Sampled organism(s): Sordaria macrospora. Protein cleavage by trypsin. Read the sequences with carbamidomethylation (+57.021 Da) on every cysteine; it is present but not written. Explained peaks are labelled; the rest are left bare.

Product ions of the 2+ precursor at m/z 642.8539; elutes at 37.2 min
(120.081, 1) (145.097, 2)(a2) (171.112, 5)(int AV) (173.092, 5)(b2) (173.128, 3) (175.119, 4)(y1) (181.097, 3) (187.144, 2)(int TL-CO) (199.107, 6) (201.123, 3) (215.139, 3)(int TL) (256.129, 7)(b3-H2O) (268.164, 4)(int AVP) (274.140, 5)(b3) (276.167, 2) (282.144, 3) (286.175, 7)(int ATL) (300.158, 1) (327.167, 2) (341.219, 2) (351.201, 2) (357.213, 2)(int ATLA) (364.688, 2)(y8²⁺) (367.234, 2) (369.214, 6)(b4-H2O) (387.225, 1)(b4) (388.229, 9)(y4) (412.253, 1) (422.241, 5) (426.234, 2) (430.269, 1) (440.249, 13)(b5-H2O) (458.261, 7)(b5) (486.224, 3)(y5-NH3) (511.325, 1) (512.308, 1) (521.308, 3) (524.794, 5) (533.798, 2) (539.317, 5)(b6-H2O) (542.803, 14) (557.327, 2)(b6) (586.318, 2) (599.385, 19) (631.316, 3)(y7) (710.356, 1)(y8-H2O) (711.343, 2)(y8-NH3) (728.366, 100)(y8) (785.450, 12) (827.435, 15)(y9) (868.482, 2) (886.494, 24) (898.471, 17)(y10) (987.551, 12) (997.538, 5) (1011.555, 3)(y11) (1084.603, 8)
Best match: TATLAVPGADAAAR (90%)
Molecular formula: C54H93N17O19; Cleavages seen: 8 of 13; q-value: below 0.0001; Protein match: Uncharacterized protein (SMACR_01926, A0A8S8ZCG9)